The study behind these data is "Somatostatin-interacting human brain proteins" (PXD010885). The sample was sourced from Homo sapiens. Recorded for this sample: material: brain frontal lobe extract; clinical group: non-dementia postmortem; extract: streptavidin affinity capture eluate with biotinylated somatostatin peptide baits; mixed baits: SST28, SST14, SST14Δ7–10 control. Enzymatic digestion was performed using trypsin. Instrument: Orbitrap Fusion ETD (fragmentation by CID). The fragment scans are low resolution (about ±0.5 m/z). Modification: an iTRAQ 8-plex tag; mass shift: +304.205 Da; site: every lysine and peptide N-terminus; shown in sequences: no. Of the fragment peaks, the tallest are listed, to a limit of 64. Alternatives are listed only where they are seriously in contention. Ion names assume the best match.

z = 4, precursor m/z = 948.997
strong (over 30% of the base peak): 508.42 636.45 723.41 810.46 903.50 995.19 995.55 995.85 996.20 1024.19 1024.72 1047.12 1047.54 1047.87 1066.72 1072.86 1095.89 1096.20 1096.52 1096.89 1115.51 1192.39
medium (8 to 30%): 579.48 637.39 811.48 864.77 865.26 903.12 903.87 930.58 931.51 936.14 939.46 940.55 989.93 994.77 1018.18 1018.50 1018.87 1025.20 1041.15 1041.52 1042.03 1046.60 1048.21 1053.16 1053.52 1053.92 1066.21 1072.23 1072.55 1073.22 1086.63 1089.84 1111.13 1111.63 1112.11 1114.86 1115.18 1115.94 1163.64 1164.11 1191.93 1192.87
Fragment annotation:
b24^3 1096.20
b20^3 995.55
y2 508.42
y4 636.45
y6 810.46
b18^3 903.50
y5 723.41
y7 939.46
y3 579.48
y6 13C 811.48
b13^2 1111.13
y8 1086.63
b12^2 1046.60
y7 13C 940.55
y4 13C 637.39
ID: LEKEIETYHNLLEGGQEDFESSGAGK (0.99)
Chemical formula: C145[13C]21H262N41[15N]3O56 | Cleavages seen: 9 of 25 | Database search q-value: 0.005 | From protein: Keratin, type I cytoskeletal 9 (KRT9, P35527) | Residues: 447-472 | Protein's organism: Homo sapiens | Precursor neutral mass: 3791.959 Da | Residues the ladder does not order: L1-L12, G14-D18, G25-K26